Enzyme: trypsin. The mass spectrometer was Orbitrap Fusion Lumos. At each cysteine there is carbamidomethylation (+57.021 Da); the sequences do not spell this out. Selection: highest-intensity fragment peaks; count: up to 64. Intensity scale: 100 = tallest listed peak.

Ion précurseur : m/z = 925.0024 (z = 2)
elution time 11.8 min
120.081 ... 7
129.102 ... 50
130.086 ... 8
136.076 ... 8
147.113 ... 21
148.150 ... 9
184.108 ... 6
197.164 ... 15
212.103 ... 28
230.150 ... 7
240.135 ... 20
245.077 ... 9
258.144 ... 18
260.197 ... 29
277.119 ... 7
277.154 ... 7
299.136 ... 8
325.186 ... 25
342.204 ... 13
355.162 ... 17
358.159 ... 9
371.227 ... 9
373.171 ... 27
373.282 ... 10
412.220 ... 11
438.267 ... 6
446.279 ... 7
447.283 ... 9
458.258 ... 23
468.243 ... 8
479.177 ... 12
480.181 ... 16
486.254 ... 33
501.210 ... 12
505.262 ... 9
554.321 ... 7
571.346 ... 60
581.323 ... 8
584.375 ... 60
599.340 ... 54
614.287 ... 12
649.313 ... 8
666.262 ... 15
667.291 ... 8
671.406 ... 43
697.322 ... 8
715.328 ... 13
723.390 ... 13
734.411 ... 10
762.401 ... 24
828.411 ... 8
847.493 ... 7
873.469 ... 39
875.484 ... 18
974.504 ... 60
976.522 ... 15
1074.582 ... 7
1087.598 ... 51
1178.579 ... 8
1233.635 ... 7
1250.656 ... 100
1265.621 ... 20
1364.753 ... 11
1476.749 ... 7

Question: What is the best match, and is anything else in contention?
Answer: KEDLIYLTSDSPNILK
P(correct): 0.99

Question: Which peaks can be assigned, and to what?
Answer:
y11: 1250.656
y5: 584.375
y9: 974.504
a5: 571.346
b5: 599.340
y10: 1087.598
y1-H2O: 129.102
y6: 671.406
y8: 873.469
b4: 486.254
y2: 260.197
internal-PN: 212.103
b3: 373.171
internal-PNI: 325.186
b6: 762.401
a4: 458.258
y1: 147.113
b11: 1265.621
b2-H2O: 240.135
b2: 258.144
b7: 875.484
b3-H2O: 355.162
b8: 976.522
internal-DLI: 342.204
internal-SPNI: 412.220
a6: 734.411
y3: 373.282
internal-ED: 245.077
internal-DLIY: 505.262
internal-EDL: 358.159
b5-H2O: 581.323
y1-NH3: 130.086
internal-SPN: 299.136
b10: 1178.579
Y immonium: 136.076
b4-H2O: 468.243
y11-NH3: 1233.635
a7: 847.493
internal-IY: 277.154
a2: 230.150
internal-PN-CO: 184.108
internal-PNIL: 438.267